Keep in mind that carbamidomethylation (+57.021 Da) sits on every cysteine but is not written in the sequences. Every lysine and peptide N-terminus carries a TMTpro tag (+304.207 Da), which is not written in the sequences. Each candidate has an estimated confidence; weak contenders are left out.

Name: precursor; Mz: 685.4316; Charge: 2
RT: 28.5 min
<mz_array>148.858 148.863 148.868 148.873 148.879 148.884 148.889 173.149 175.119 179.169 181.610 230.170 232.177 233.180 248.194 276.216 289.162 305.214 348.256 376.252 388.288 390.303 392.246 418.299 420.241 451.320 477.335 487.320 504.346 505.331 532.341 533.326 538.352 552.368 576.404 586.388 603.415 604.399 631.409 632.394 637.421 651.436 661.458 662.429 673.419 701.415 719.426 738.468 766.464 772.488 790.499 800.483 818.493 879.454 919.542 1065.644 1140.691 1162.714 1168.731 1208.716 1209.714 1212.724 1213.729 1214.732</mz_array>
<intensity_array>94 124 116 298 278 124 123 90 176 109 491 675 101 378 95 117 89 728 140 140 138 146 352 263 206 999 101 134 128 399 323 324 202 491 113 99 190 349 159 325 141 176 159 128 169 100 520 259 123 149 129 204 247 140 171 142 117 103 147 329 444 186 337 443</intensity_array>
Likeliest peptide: ISVDVTK (possible); or ISVVDTK (unlikely)
The peaks leave doubt about the order of one residue pair.
Explained peaks (best match):
451.320: y1 +K
552.368: y2 +T
651.436: y3 +V
766.464: y4 +D
418.299: b1 +I
505.331: b2 +S
604.399: b3 +V
719.426: b4 +D
818.493: b5 +V
919.542: b6 +T
487.320: b2-H2O
586.388: b3-H2O
701.415: b4-H2O
800.483: b5-H2O
390.303: a1
477.335: a2
576.404: a3
790.499: a5
305.214: cleaved tag

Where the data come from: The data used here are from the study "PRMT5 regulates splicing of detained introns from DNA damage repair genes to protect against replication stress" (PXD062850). The specimen is from Homo sapiens. The sample: material: Merkel cell carcinoma cells. The digest was prepared with trypsin. Spectra were recorded on Orbitrap Eclipse using HCD fragmentation.